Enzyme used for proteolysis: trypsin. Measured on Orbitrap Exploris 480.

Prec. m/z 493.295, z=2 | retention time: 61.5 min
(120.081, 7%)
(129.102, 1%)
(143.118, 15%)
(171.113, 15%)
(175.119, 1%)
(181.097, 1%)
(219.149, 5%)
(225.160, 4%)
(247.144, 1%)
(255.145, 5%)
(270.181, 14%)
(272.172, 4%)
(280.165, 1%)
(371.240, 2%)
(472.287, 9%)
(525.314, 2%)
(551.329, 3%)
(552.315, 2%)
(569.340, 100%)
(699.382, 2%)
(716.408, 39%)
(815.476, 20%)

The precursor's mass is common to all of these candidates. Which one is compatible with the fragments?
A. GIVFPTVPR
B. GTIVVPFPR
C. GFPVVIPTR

(A)
Matched b and y ions stand at 9 for A, 2 for B and 1 for C.

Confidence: near certain
Assigned peaks: 120.081 [imm. F], 143.118 [a2], 171.113 [b2], 175.119 [y1], 219.149 [int. VF-CO], 247.144 [int. VF], 255.145 [y2-NH3], 270.181 [b3], 272.172 [y2], 371.240 [y3], 472.287 [y4], 551.329 [y5-H2O], 552.315 [y5-NH3], 569.340 [y5], 699.382 [y6-NH3], 716.408 [y6], 815.476 [y7]